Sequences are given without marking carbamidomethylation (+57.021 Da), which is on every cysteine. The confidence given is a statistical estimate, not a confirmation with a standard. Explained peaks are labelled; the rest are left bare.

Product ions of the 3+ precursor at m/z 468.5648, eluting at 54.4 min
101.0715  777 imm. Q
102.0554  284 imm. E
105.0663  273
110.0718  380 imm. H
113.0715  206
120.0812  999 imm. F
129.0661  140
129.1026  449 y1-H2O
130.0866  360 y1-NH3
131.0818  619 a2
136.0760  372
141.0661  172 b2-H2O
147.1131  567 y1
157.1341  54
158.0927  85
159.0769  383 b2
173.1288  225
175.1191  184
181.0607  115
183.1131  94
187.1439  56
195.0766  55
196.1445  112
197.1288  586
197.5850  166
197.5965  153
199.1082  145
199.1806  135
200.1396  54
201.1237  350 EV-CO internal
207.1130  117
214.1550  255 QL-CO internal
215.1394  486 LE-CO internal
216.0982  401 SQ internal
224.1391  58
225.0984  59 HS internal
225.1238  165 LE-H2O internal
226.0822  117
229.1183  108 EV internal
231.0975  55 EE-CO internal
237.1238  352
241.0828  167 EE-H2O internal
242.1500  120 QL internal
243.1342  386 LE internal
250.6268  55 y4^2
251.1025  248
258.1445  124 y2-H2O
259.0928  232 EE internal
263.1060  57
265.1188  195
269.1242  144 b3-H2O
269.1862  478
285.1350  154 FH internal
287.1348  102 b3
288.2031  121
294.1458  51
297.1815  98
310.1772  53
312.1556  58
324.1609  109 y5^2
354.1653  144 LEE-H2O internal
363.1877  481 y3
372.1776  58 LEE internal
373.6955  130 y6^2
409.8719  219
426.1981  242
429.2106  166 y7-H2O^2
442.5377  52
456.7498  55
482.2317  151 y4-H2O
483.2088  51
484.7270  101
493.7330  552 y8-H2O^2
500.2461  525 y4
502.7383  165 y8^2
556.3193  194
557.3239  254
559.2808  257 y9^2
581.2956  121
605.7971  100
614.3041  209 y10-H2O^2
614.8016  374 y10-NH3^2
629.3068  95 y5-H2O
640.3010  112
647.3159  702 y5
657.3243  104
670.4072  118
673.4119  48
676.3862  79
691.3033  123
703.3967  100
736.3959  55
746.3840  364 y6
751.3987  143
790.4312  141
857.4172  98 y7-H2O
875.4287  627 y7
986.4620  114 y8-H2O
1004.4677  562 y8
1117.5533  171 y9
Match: ASQLEEVFHSEK
Chance of being right: 99%
Error: -0.2 ppm
Cleavages seen: 9 of 11
From protein: Serpin B13 (SERPINB13, Q9UIV8)
Protein positions: 50-61
Order taken from the database: A1-S2, S10-E11

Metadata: The sample was obtained from Homo sapiens. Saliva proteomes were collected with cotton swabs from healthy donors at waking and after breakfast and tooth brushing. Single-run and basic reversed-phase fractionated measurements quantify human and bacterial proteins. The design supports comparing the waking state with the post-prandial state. Experimental condition: material: saliva; clinical group: healthy; fraction: 2. The fragments were produced by HCD.